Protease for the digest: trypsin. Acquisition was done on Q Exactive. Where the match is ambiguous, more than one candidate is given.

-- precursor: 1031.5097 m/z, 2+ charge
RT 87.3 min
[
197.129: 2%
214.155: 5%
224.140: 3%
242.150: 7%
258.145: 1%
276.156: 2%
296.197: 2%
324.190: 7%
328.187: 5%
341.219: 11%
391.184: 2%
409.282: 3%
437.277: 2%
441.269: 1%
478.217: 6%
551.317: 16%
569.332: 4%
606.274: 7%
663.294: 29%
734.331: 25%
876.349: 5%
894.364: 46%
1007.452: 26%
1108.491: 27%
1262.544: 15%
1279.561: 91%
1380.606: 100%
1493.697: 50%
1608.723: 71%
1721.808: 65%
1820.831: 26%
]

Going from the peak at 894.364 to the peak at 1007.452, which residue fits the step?
Here the gap is 113.088, a match for leucine or isoleucine (L/I) with its residue mass of 113.084.

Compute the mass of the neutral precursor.
2061.005 Da, which is the difference m/z − 1.00728 multiplied by 2.

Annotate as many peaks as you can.
1380.606 [y14], 1279.561 [y13], 1608.723 [y16], 1721.808 [y17], 1493.697 [y15], 894.364 [y9], 663.294 [y7], 1108.491 [y11], 1007.452 [y10], 734.331 [y8], 551.317 [b5-H2O], 1262.544 [y13-NH3], 341.219 [b3], 606.274 [y6], 324.190 [b3-NH3], 242.150 [b2], 478.217 [y4], 876.349 [y9-H2O], 328.187 [internal VLN(+0.98)], 214.155 [a2], 569.332 [b5], 224.140 [b2-H2O], 276.156 [y2], 437.277 [b4-NH3], 391.184 [y3], 441.269 [internal LVLN(+0.98)], 258.145 [y2-H2O]

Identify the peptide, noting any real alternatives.
QLVLN(+0.98)LTGNTLC(+57.02)AGGASDEK (very high)

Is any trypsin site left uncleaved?
None were missed.